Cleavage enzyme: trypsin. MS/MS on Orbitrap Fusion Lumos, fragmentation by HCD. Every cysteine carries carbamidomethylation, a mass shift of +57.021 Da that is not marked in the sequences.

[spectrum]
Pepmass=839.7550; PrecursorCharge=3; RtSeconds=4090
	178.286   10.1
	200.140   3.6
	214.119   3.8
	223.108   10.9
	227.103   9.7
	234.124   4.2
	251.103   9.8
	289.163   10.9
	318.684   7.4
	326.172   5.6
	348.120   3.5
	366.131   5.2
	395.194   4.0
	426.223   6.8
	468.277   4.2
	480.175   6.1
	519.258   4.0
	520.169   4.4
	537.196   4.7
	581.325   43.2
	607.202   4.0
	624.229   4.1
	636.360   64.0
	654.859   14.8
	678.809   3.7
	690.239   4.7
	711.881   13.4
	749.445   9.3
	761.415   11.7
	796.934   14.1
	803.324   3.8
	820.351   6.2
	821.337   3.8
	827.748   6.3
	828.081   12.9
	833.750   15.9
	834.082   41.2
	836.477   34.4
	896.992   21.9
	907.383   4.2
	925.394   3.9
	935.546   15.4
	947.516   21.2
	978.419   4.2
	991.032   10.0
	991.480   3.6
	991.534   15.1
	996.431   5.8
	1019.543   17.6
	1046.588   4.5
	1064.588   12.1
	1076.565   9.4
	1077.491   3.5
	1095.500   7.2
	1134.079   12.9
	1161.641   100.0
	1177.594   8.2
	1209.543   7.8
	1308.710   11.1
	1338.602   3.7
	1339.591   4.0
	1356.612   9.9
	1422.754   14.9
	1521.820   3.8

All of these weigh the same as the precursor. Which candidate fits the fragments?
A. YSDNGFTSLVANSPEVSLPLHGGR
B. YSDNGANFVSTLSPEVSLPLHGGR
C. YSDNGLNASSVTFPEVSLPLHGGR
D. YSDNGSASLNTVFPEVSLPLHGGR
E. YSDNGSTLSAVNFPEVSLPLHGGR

Option E: YSDNGSTLSAVNFPEVSLPLHGGR.

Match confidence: 0.99
Fragment matches:
214.119 int(VN)
223.108 a2
227.103 int(PE)
251.103 b2
289.163 y3
318.684 y6++
326.172 int(PEV)
348.120 b3-H2O
366.131 b3
426.223 y4
468.277 y9++
480.175 b4
520.169 b5-NH3
537.196 b5
581.325 y11++
607.202 b6-NH3
624.229 b6
636.360 y6
654.859 y12++
711.881 y13++
749.445 y7
761.415 y14++
796.934 y15++
820.351 b8-H2O
821.337 b8-NH3
833.750 p-H2O+++
834.082 p-NH3+++
836.477 y8
896.992 y17++
907.383 b9-H2O
925.394 b9
935.546 y9
947.516 y18++
978.419 b10-H2O
991.032 y19++
991.534 y19++ M+1
996.431 b10
1019.543 y20++
1046.588 y10-H2O
1064.588 y10
1076.565 y21++
1077.491 b11-H2O
1095.500 b11
1134.079 y22++
1161.641 y11
1177.594 y23++
1209.543 b12
1308.710 y12
1338.602 b13-H2O
1339.591 b13-NH3
1356.612 b13
1422.754 y13
1521.820 y14